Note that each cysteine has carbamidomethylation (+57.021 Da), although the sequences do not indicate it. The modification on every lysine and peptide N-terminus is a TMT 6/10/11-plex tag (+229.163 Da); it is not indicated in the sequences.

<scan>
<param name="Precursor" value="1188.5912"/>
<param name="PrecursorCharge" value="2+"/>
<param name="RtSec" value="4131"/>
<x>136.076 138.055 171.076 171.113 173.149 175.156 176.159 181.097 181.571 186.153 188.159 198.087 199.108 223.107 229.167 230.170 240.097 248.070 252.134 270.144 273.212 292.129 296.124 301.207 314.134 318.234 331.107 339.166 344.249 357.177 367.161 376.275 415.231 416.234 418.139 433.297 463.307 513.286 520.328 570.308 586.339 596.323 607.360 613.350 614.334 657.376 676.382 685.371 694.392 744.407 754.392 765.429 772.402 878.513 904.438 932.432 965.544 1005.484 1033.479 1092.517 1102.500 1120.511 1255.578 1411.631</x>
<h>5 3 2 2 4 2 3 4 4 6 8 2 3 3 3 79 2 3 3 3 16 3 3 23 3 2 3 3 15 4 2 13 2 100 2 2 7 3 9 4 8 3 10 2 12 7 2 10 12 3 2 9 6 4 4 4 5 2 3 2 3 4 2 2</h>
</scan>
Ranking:
* ADPTASCTSYQSLASSGSK (confidence 0.99)
Error: -0.1 ppm | Explained intensity: 83% | Bonds covered: 17 of 18 | Species: Mus musculus
Peaks accounted for: 136.076 imm Y | 171.113 internal-PT-CO | 181.097 internal-PT-H2O | 199.108 internal-PT | 230.170 tag ion | 248.070 internal-SC | 252.134 internal-PTA-H2O | 270.144 internal-PTA | 273.212 a1 | 292.129 internal-YQ | 296.124 internal-DPT-H2O | 301.207 b1 | 314.134 internal-DPT | 357.177 internal-PTAS | 376.275 y1 | 416.234 b2 | 463.307 y2 | 513.286 b3 | 520.328 y3 | 586.339 a4 | 596.323 b4-H2O | 607.360 y4 | 614.334 b4 | 657.376 a5 | 676.382 y5-H2O | 685.371 b5 | 694.392 y5 | 744.407 a6 | 754.392 b6-H2O | 765.429 y6 | 772.402 b6 | 878.513 y7 | 904.438 a7 | 932.432 b7 | 965.544 y8 | 1005.484 a8 | 1033.479 b8 | 1092.517 a9 | 1102.500 b9-H2O | 1120.511 b9 | 1411.631 b11

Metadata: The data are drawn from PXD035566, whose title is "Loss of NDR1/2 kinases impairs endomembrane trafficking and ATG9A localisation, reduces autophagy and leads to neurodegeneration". Sample organism: Mus musculus. Experimental condition: strain: C57BL/6J background; material: hippocampus; time: postnatal day 20; extract: total proteome (phospho-enrichment flow-through), high-pH reversed-phase fraction; tmt mix: 5 control and 5 Ndr1/2 double knockout hippocampi; fraction: high-pH fraction 4. Proteins were cut into peptides with trypsin. The mass spectrometer used was Orbitrap Eclipse, with HCD as the fragmentation method.